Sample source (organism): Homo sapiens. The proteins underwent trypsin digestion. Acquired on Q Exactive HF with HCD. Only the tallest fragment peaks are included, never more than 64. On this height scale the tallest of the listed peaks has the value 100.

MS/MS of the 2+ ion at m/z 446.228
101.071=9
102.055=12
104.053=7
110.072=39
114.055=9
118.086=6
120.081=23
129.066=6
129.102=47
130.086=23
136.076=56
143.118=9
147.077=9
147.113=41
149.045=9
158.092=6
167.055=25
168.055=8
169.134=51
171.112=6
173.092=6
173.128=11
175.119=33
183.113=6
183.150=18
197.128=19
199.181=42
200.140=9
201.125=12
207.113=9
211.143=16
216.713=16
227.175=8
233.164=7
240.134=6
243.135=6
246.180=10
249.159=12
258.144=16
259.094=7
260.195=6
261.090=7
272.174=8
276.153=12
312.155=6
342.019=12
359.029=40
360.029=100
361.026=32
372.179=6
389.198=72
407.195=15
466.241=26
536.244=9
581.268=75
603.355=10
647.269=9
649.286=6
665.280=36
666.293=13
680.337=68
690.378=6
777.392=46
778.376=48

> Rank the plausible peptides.
* ILEEMEK [90%]
* LLEEMEK [5%]
These differ only by I and L, which have the same mass.

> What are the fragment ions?
102.06 = E immonium; 104.05 = M immonium; 129.10 = y1-18; 130.09 = y1-17; 147.11 = y1; 199.18 = a2; 227.18 = b2; 258.14 = y2-18; 276.15 = y2; 407.20 = y3; 536.24 = y4; 647.27 = y5-18; 665.28 = y5
Probably co-isolated: LPVDQYR/2 at m/z 445.74, with 175.12 = y1; 211.14 = b2; 466.24 = y3; 581.27 = y4; 680.34 = y5; 777.39 = y6